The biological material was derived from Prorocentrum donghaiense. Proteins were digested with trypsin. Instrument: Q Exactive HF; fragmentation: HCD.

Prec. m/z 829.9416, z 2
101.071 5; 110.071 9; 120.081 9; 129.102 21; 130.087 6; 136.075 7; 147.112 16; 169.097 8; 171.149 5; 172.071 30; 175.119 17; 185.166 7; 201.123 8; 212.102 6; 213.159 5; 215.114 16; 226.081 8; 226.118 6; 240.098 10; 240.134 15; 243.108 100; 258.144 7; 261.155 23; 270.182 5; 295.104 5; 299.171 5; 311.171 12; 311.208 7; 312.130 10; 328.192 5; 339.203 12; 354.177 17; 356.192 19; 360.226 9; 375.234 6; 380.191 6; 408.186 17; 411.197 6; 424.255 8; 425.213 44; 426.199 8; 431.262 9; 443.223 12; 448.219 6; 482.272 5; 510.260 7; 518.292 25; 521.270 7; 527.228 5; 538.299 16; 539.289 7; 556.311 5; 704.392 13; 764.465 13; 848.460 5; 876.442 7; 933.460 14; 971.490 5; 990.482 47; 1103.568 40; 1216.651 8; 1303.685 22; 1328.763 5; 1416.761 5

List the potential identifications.
1. NGAISIIGGGDSVSAVNK (confidence 99%)

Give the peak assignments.
y1: 147.112
y2: 261.155
y3: 360.226
y4: 431.262
y5: 518.292
y7: 704.392
y9: 876.442
y10: 933.460
y11: 990.482
y12: 1103.568
y13: 1216.651
y14: 1303.685
y15: 1416.761
b2: 172.071
b3: 243.108
b4: 356.192
b5: 443.223
b6: 556.311
y1-H2O: 129.102
y1-NH3: 130.087
b3-NH3: 226.081
b5-H2O: 425.213
b5-NH3: 426.199
b6-H2O: 538.299
a3: 215.114
int IS: 201.123
int VSA-H2O: 240.134
int VSA: 258.144

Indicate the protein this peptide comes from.
Phosphoglycerate kinase (PCOR1329_LOCUS10514, A0ABN9QEV2, Prorocentrum cordatum), residues 189 to 206; the same sequence is also encoded elsewhere (other genes: 7).